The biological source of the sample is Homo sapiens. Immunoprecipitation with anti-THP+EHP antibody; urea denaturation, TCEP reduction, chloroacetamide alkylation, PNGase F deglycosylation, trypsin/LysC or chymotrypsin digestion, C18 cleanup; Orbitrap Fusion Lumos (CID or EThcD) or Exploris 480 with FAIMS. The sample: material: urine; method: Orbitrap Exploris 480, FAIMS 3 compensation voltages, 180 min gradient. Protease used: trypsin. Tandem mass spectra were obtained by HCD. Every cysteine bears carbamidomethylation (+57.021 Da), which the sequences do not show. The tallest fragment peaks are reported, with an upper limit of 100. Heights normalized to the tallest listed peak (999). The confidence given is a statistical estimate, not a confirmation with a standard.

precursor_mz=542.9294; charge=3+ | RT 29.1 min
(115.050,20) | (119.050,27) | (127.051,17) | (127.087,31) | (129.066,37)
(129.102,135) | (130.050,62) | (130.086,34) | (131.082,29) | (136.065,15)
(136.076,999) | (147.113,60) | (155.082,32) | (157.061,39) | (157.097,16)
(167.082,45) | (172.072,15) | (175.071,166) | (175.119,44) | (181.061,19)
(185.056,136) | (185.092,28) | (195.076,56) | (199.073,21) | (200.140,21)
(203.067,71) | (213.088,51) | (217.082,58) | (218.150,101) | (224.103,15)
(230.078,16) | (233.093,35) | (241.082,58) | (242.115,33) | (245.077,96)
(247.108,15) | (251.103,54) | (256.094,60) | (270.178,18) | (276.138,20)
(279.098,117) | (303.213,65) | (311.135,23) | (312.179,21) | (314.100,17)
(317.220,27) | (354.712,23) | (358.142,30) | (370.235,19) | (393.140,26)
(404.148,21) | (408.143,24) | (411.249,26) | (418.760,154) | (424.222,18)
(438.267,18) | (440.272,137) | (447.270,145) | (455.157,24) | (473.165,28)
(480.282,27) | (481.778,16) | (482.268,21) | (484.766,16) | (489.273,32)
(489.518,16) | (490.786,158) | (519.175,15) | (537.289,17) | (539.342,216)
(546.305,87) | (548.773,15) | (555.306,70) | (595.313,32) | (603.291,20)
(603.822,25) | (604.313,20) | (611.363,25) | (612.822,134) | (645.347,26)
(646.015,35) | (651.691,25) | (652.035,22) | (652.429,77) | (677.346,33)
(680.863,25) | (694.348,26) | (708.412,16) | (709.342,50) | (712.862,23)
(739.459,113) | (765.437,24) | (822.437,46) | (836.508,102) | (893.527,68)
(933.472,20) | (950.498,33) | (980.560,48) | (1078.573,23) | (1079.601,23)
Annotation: y1-H2O at 129.10, y1-NH3 at 130.09, Imm-Y at 136.08, y1 at 147.11, a2 at 175.07, b2-H2O at 185.06, y2-H2O at 200.14, b2 at 203.07, y2 at 218.15, b3-H2O at 256.09, y3 at 317.22, internal-NDY at 393.14, y4 at 480.28, y5 at 595.31, y10-H2O++ at 604.31, y12-CH4SO++ at 645.35, y12++ at 677.35, y13-CH4SO++ at 680.86, y13++ at 712.86, y7 at 822.44, y8-NH3 at 933.47, y8 at 950.50
Sequence: DSAGAM[+15.9949]KQINDYVAK (very strong)
Modified residues: oxidation on M6 | Calculated mass: 1625.7719 Da | Precursor mass error: -3.4 ppm | Bonds covered: 9 of 14 | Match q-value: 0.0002 | Protein's organism: Homo sapiens